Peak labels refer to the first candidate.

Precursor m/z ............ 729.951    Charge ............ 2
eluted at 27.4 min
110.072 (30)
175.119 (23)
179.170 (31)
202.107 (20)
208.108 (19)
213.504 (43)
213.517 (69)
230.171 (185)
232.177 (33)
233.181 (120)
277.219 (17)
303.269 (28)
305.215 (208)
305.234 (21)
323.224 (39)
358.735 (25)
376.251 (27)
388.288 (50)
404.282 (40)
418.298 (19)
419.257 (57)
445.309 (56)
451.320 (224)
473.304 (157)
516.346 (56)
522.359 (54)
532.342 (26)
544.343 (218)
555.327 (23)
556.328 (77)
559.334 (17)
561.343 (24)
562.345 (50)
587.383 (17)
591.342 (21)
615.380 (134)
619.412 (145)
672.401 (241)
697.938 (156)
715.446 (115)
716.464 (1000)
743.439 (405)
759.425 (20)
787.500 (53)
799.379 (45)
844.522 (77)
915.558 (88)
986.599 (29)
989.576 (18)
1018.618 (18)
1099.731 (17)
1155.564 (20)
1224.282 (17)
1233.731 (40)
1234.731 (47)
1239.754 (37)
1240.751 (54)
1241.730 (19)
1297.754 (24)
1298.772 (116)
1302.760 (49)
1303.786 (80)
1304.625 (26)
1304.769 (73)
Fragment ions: {"451.320": "y1 +K(tmtpro)", "522.359": "y2 +A", "619.412": "y3 +P", "716.464": "y4 +P", "787.500": "y5 +A", "844.522": "y6 +G", "915.558": "y7 +A", "986.599": "y8 +A", "473.304": "b2 +(tmtpro)-PA", "544.343": "b3 +A", "615.380": "b4 +A", "672.401": "b5 +G", "743.439": "b6 +A", "445.309": "a2", "516.346": "a3", "587.383": "a4", "715.446": "a6", "305.215": "cleaved tag"}
Hits:
* (tmtpro)-PAAAGAPPAK(tmtpro)	very high, 99%
Formula: C54[13C]14H113N13[15N]4O17 | Explained intensity: 62% | Bonds covered: 8 of 9 | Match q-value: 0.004 | Protein: Myosin light chain 6B (MYL6B, P14649) | Precursor neutral mass: 1457.887 Da | Order not fixed by the main ion series: P1-A2

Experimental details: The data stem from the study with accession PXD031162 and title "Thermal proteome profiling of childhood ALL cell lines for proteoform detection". Biological source: Homo sapiens. Experimental condition: material: cells; health: childhood B cell precursor acute lymphoblastic leukemia; extract: soluble protein after heat treatment; fraction: 56. Digested with trypsin. Peptides were fragmented with HCD and the spectra were recorded on Q Exactive HF.